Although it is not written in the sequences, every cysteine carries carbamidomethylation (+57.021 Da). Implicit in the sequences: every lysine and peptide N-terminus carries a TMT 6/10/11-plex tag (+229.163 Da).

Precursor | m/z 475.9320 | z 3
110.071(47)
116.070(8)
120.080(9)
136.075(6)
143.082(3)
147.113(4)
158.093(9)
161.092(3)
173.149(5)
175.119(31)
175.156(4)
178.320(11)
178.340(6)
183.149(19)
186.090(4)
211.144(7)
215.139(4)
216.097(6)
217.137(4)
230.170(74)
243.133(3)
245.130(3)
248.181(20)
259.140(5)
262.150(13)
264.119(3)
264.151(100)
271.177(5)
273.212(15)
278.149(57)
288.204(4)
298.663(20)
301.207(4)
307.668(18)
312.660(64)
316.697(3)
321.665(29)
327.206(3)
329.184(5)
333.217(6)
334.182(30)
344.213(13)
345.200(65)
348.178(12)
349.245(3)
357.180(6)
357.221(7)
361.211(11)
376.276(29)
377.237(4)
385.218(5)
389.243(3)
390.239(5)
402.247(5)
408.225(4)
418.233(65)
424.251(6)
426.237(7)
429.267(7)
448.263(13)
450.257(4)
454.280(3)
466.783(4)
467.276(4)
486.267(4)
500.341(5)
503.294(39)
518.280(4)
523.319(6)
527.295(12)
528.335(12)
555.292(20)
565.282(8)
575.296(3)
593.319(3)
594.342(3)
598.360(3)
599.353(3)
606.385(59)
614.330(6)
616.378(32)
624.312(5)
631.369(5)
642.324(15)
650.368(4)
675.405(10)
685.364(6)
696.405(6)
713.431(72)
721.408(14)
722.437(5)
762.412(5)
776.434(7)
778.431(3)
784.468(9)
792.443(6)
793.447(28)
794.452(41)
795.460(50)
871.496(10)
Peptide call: MGHSAPLTNIR 99%
PTMs: only the fixed ones
Chemical formula: C58[13C]4H105N18[15N]O17S
Monoisotopic mass: 1424.7761 Da
Error: -1.4 ppm
Backbone bonds with an ion: 10 of 10
Protein: WD repeat-containing protein 36 (WDR36, Q8NI36)
Protein's organism: Homo sapiens
Measured neutral mass: 1424.774 Da
Matched peaks: 175.119 [y1] | 288.204 [y2] | 402.247 [y3] | 503.294 [y4] | 616.378 [y5] | 713.431 [y6] | 357.221 [y6²⁺] | 784.468 [y7] | 871.496 [y8] | 361.211 [b1] | 418.233 [b2] | 555.292 [b3] | 278.149 [b3²⁺] | 642.324 [b4] | 321.665 [b4²⁺] | 357.180 [b5²⁺] | 158.093 [y1-NH3] | 271.177 [y2-NH3] | 385.218 [y3-NH3] | 486.267 [y4-NH3] | 599.353 [y5-NH3] | 696.405 [y6-NH3] | 624.312 [b4-H2O] | 312.660 [b4-H2O²⁺] | 348.178 [b5-H2O²⁺] | 333.217 [a1] | 390.239 [a2] | 527.295 [a3] | 614.330 [a4] | 183.149 [int. PL-CO] | 211.144 [int. PL] | 215.139 [int. LT] | 216.097 [int. TN] | 329.184 [int. LTN] | 426.237 [int. PLTN] | 110.071 [H immonium] | 230.170 [tag ion]

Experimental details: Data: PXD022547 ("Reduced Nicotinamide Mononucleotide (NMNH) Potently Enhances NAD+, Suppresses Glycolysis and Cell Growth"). Taxon: Homo sapiens. Experimental condition: material: cultured cells. The peptides result from digestion with trypsin. Run on Orbitrap Fusion Lumos, fragmented with HCD.